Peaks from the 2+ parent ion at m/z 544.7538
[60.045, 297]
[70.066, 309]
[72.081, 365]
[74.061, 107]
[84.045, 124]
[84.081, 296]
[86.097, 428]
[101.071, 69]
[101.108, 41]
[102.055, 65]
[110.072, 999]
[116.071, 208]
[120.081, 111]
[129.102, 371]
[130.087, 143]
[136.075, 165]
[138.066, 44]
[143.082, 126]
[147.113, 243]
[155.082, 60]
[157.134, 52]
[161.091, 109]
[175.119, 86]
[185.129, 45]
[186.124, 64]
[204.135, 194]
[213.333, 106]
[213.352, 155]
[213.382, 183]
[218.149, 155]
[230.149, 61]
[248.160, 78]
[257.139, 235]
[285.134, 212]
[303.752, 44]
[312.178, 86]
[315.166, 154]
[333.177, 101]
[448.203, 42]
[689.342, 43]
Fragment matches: 84.05 -> Imm-E-H2O | 84.08 -> Imm-K-NH3 | 86.10 -> Imm-L/I | 101.11 -> Imm-K | 102.06 -> Imm-E | 110.07 -> Imm-H | 120.08 -> Imm-F | 129.10 -> y1-H2O | 130.09 -> y1-NH3 | 147.11 -> y1 | 157.13 -> int(LA-CO) | 185.13 -> int(LA) | 186.12 -> y2-H2O | 204.14 -> y2 | 257.14 -> a2 | 285.13 -> b2 | 315.17 -> y3-H2O | 333.18 -> y3 | 448.20 -> y4 | 689.34 -> y7
Best match: HFDGLADEGK
Chance of being right: 0.99
Modifications: none; Neutral mass: 1087.493 Da; Residues the ladder does not order: H1-F2, G4-A6

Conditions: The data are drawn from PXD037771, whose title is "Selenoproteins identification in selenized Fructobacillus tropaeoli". Sample: Fructobacillus tropaeoli. The peptides come from proteins digested with trypsin. MS/MS on Q Exactive HF, fragmentation by HCD.